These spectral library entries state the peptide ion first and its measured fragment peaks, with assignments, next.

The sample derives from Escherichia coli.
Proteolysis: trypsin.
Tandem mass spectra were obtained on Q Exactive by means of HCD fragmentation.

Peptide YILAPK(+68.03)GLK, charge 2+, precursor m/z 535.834
peak 249.160 100 [a2]
peak 136.076 92 [immonium Y]
peak 610.393 76 [y5]
peak 794.513 53 [y7]
peak 277.155 31 [b2]
peak 681.427 27 [y6]
peak 152.107 25
peak 120.081 16
peak 294.181 13 [int(PK(+68.03))]
peak 464.287 11 [int(PK(+68.03)GL)]
peak 317.219 10 [y3]
peak 351.203 9 [int(PK(+68.03)G)]
peak 299.061 6
peak 305.700 6 [y5^2]
peak 157.133 6 [int(LA-CO)]
peak 110.072 5
peak 513.340 5 [y4]
peak 390.239 5 [b3]
peak 470.307 5
peak 592.383 4
peak 185.128 4 [int(LA)]
peak 436.293 4
peak 175.119 4
peak 365.219 4 [int(APK(+68.03))]
peak 130.087 3 [y1-NH3]
peak 663.415 3
peak 129.102 3 [y1-H2O]
peak 119.049 3
peak 147.112 3 [y1]
peak 266.186 3 [int(PK(+68.03)-CO)]
peak 907.602 3 [y8]
peak 249.120 2
peak 595.304 2
peak 648.410 2
peak 130.069 2
peak 796.421 2
peak 422.239 2 [int(APK(+68.03)G)]
peak 199.181 2 [int(IL-CO)]
peak 215.139 2
peak 415.038 1
peak 103.076 1
peak 227.176 1 [int(IL)]
peak 115.087 1
peak 204.139 1
peak 169.133 1
peak 448.232 1
peak 666.335 1
peak 620.413 1
peak 507.325 1
peak 277.124 1
peak 837.423 1
peak 274.188 1
peak 167.055 1
Estimated confidence: 0.99

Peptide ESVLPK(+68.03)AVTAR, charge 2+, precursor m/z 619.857
peak 261.156 100
peak 247.144 93
peak 810.483 90 [y7]
peak 374.240 70
peak 152.107 54
peak 129.102 51
peak 219.149 40
peak 405.745 36 [y7^2]
peak 147.113 28
peak 298.141 27 [b3-H2O]
peak 244.129 26
peak 120.081 24
peak 521.309 24
peak 360.229 21
peak 226.119 20
peak 199.071 17 [b2-H2O]
peak 923.565 16 [y8]
peak 175.119 16 [y1]
peak 316.150 14 [b3]
peak 110.072 14
peak 228.135 13
peak 136.076 12
peak 357.214 12 [y6^2]
peak 130.086 12
peak 159.092 11
peak 517.310 10 [y5]
peak 243.146 10
peak 474.271 10
peak 217.082 9 [b2]
peak 339.203 8
peak 375.203 8
peak 603.352 8
peak 446.278 7 [y4]
peak 462.288 7 [y8^2]
peak 221.128 7
peak 294.181 6
peak 355.092 6
peak 713.430 6 [y6]
peak 611.327 6
peak 200.139 5
peak 252.134 5
peak 209.091 5
peak 475.251 5
peak 376.185 5
peak 280.130 5
peak 343.233 5
peak 365.220 5 [int(PK(+68.03)A)]
peak 102.055 5 [a1]
peak 429.251 5 [y4-NH3]
peak 924.584 4
peak 504.283 4
peak 101.071 4
peak 728.350 4
peak 377.194 4
peak 157.134 4
peak 199.182 4
peak 720.416 4
peak 831.447 4
peak 170.061 4
peak 270.146 4
peak 115.087 4
peak 347.206 4 [y3]
peak 169.134 4
peak 464.289 3 [int(PK(+68.03)AV)]
Estimated confidence: 0.99

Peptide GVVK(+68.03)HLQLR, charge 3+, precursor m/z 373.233
peak 129.102 100 [a2]
peak 152.107 60
peak 666.405 49 [y5]
peak 357.068 44
peak 274.187 43
peak 110.072 42 [immonium H]
peak 287.007 38
peak 175.119 34 [y1]
peak 355.070 34
peak 226.119 33
peak 529.346 30 [y4]
peak 136.076 30
peak 333.706 28 [y5^2]
peak 431.767 28 [y6^2]
peak 285.010 20
peak 350.218 20
peak 416.260 14 [y3]
peak 275.195 12
peak 157.097 10 [b2]
peak 237.135 10
peak 251.150 10 [int(HL)]
peak 296.197 10 [int(VK(+68.03))]
peak 481.300 9 [y7^2]
peak 120.081 9
peak 223.155 8 [int(HL-CO)]
peak 356.244 8
peak 155.081 8
peak 288.203 8 [y2]
peak 158.092 8 [y1-NH3]
peak 140.143 7
peak 765.431 7
peak 147.113 7
peak 389.215 7
peak 218.150 6
peak 198.123 6
peak 166.061 6
peak 334.186 6 [int(K(+68.03)H)]
peak 305.018 6
peak 433.256 6 [int(VK(+68.03)H)]
peak 115.087 5
peak 169.134 5
peak 332.208 4
peak 275.168 4
peak 464.305 4
peak 220.108 4
peak 104.071 4
peak 552.279 4
peak 112.087 4 [immonium R-NH3]
peak 257.161 4
peak 133.086 4
peak 354.215 4
peak 185.165 4
peak 130.087 4
peak 235.169 4
peak 652.348 4
peak 463.301 3
peak 119.049 3
peak 116.071 3
peak 862.526 3 [y6]
peak 225.124 3
peak 244.129 3
peak 270.976 3
peak 649.379 3 [y5-NH3]
peak 142.098 3
Estimated confidence: 0.99

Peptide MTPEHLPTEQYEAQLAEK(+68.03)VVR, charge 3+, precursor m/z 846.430
peak 152.107 100
peak 769.457 92 [y6]
peak 136.076 55 [immonium Y]
peak 882.542 54 [y7]
peak 175.119 35 [y1]
peak 1081.641 33 [y9]
peak 698.423 33 [y5]
peak 1008.631 33
peak 160.079 30
peak 1010.604 29 [y8]
peak 205.101 25 [a2]
peak 110.072 23 [immonium H]
peak 569.376 21 [y4]
peak 709.332 20 [b6]
peak 129.102 19
peak 120.081 19
peak 101.071 19 [immonium Q]
peak 233.096 19 [b2]
peak 314.134 19
peak 274.187 17 [y2]
peak 1007.627 16
peak 257.125 16
peak 1210.680 16 [y10]
peak 477.246 16 [int(PEHL)]
peak 186.088 15
peak 200.103 15 [int(AQ)]
peak 1164.532 14 [b10]
peak 932.449 13
peak 104.053 13 [immonium M]
peak 364.158 13
peak 240.098 13
peak 147.113 13
peak 1434.853 13
peak 651.307 12
peak 293.112 12 [int(YE)]
peak 171.150 11 [int(VV-CO)]
peak 169.134 11
peak 102.055 10 [immonium E]
peak 343.234 10
peak 373.256 10 [y3]
peak 836.978 9
peak 691.319 9 [b6-H2O]
peak 797.250 9
peak 993.575 9 [y8-NH3]
peak 1036.484 9 [b9]
peak 717.926 8
peak 272.160 8
peak 466.727 8
peak 246.090 8
peak 456.207 8 [int(PTEQ)]
peak 1224.558 8
peak 582.773 7 [b10^2]
peak 199.108 7 [int(TP)]
peak 408.188 7
peak 130.087 7
peak 251.150 7 [int(HL)]
peak 612.781 7
peak 199.144 7 [int(VV)]
peak 311.136 7
peak 296.127 7
peak 648.300 7
peak 403.163 7
peak 159.093 6
peak 171.112 6 [int(TP-CO)]
Estimated confidence: 0.99

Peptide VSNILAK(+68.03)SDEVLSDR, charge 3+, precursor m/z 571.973
peak 152.107 100
peak 490.262 53 [y4]
peak 377.178 31 [y3]
peak 175.119 31 [y1]
peak 920.432 31 [y8]
peak 589.332 25 [y5]
peak 718.374 18 [y6]
peak 833.399 15 [y7]
peak 301.151 14 [b3]
peak 268.166 12 [int(AK(+68.03))]
peak 129.102 11
peak 414.235 11 [b4]
peak 315.166 11 [int(SNI)]
peak 120.081 10
peak 200.140 10 [int(NI-CO)]
peak 187.108 10 [b2]
peak 202.082 9 [int(SN)]
peak 386.242 8 [a4]
peak 283.140 7 [b3-H2O]
peak 700.361 6 [y6-H2O]
peak 110.072 6
peak 169.133 6
peak 157.097 6
peak 159.113 6 [a2]
peak 598.359 5 [b6]
peak 203.066 5 [int(SD)]
peak 332.108 5 [int(SDE)]
peak 284.162 5 [int(K(+68.03)S)]
peak 428.250 5 [int(SNIL)]
peak 527.322 5 [b5]
peak 102.055 5 [immonium E]
peak 759.390 5
peak 228.134 4 [int(NI)]
peak 245.077 4 [int(DE)]
peak 381.250 4 [int(LAK(+68.03))]
peak 902.426 4 [y8-H2O]
peak 360.153 4 [y3-NH3]
peak 872.476 4
peak 183.113 4 [int(LS-H2O)]
peak 1116.551 4 [y9]
peak 399.187 4 [int(K(+68.03)SD)]
peak 499.281 4
peak 136.075 4
peak 158.091 3 [y1-NH3]
peak 270.181 3
peak 528.232 3 [int(K(+68.03)SDE)]
peak 1187.599 3 [y10]
peak 341.219 3 [int(NIL)]
peak 369.216 3
peak 290.146 3 [y2]
peak 581.327 3 [b6-NH3]
peak 355.198 3 [int(AK(+68.03)S)]
peak 201.123 3 [int(LS)]
peak 227.175 3 [int(IL)]
peak 199.181 3 [int(IL-CO)]
peak 473.240 3 [y4-NH3]
peak 147.113 3
peak 251.139 3
peak 273.119 3 [y2-NH3]
peak 256.166 3 [int(K(+68.03)S-CO)]
peak 185.129 3 [int(LA)]
peak 553.338 2
peak 185.165 2
peak 225.124 2
Estimated confidence: 0.99

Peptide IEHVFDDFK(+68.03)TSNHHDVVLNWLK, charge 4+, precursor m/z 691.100
peak 152.107 100
peak 120.081 31 [immonium F]
peak 110.072 20 [immonium H]
peak 159.092 19 [immonium W]
peak 741.433 17
peak 380.193 16 [b3]
peak 781.908 15 [y13^2]
peak 147.113 13 [y1]
peak 315.203 13
peak 856.384 10 [b7]
peak 129.102 9 [y1-H2O]
peak 372.192 8
peak 628.344 8
peak 130.086 8 [y1-NH3]
peak 479.263 8 [b4]
peak 1020.474 7
peak 443.230 7
peak 1003.460 7 [b8]
peak 500.285 6
peak 260.197 6 [y2]
peak 237.135 6 [int(HV)]
peak 879.970 5 [y14^2]
peak 731.381 5 [y12^2]
peak 130.065 5
peak 673.403 5 [y5]
peak 215.139 5 [a2]
peak 169.133 5
peak 614.258 5
peak 639.352 5
peak 268.165 5
peak 429.246 5 [y3-NH3]
peak 1008.586 4
peak 937.554 4
peak 560.324 4 [y4]
peak 1123.630 4 [y9]
peak 267.109 4 [int(EH)]
peak 772.475 4 [y6]
peak 209.140 4 [int(HV-CO)]
peak 344.198 4 [int(FK(+68.03))]
peak 773.372 3
peak 559.275 3
peak 986.581 3 [y8]
peak 446.275 3 [y3]
peak 460.257 3
peak 381.250 3
peak 630.849 3 [y10^2]
peak 626.332 3 [b5]
peak 562.320 3 [y9^2]
peak 611.321 3
peak 1117.530 3
peak 778.353 3
peak 414.215 3 [int(LNW)]
peak 743.431 3
peak 890.404 2
peak 366.179 2 [int(EHV)]
peak 249.098 2 [int(EH-H2O)]
peak 657.334 2
peak 788.896 2
peak 871.965 2
peak 394.170 2
peak 218.150 2
peak 175.119 2
peak 440.188 2 [int(TSNH)]
peak 412.198 2
Estimated confidence: 0.99